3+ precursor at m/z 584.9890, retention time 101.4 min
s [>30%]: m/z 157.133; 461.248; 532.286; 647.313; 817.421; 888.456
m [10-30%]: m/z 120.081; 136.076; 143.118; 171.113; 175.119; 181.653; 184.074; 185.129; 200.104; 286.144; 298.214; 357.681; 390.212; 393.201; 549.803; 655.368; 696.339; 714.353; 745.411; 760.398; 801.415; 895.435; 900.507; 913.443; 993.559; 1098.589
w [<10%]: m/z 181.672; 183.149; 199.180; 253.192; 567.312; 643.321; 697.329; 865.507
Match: ALILDEPLAGLDAASQR
Reliability: high, 99%
Also possible: none close
Elemental formula: C76H129N21O26
Calculated monoisotopic mass: 1751.9418 Da
Error: +1.9 ppm
Bonds covered: 11 of 16
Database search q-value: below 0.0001
Observed mass: 1751.945 Da
Order taken from the database: A1-L2, L4-E6, P7-L8, S15-Q16
Peak labels: 143.118 [internal GL-28] | 157.133 [a2] | 171.113 [internal GL] | 175.119 [y1] | 185.129 [b2] | 298.214 [b3] | 390.212 [y3] | 461.248 [y4] | 532.286 [y5] | 549.803 [y11^2] | 567.312 [internal PLAGLD] | 647.313 [y6] | 655.368 [b6] | 760.398 [y7] | 817.421 [y8] | 865.507 [b8] | 888.456 [y9] | 993.559 [b10] | 1098.589 [y11]

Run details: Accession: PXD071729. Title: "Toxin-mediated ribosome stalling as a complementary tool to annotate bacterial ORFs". Organism(s): Mycobacterium tuberculosis H37Rv. The peptides come from proteins digested with trypsin. Instrument | Orbitrap Eclipse.